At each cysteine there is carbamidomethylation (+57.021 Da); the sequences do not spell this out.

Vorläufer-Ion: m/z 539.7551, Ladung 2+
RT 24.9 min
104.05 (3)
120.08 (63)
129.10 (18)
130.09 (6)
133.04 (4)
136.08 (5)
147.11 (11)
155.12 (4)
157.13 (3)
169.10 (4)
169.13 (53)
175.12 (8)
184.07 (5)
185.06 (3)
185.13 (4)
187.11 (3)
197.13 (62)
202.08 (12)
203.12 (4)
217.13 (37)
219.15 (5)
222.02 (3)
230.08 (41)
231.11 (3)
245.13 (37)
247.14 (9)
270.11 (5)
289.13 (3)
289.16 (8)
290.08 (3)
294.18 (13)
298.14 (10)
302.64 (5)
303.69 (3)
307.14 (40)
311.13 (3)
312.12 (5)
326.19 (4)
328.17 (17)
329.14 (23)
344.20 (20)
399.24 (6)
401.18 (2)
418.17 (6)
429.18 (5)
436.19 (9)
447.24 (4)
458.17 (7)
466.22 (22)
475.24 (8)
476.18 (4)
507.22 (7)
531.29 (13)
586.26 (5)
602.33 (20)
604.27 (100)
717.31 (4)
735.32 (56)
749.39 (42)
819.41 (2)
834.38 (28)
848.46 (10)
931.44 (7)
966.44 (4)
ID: FPVMPAECK [99%]
Mods: only the fixed ones
Elemental formula: C48H75N11O13S2
Theoretical neutral mass: 1077.4987 Da
Error: -2.9 ppm
Bonds covered: 8 of 8
Peaks accounted for:
147.11	y1+
307.14	y2+
436.19	y3+
507.22	y4+
604.27	y5+
302.64	y5++
735.32	y6+
834.38	y7+
931.44	y8+
466.22	y8++
245.13	b2+
344.20	b3+
475.24	b4+
129.10	y1-H2O+
130.09	y1-NH3+
289.13	y2-H2O+
586.26	y5-H2O+
717.31	y6-H2O+
326.19	b3-H2O+
217.13	a2+
447.24	a4+
169.10	PA internal
169.13	PV-CO internal
197.13	PV internal
203.12	VM-CO internal
231.11	VM internal
290.08	EC internal
298.14	PAE internal
328.17	PVM internal
429.18	MPAE internal
458.17	PAEC internal
104.05	immonium M
120.08	immonium F
133.04	immonium C(cam)

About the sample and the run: The sample comes from Arabidopsis thaliana. The sample: material: anthers; time: flower stage 12-15; genotype: wild type; extract: anti-FLAG immunoprecipitation. Digestion: trypsin. Spectra from LTQ, fragmentation method HCD.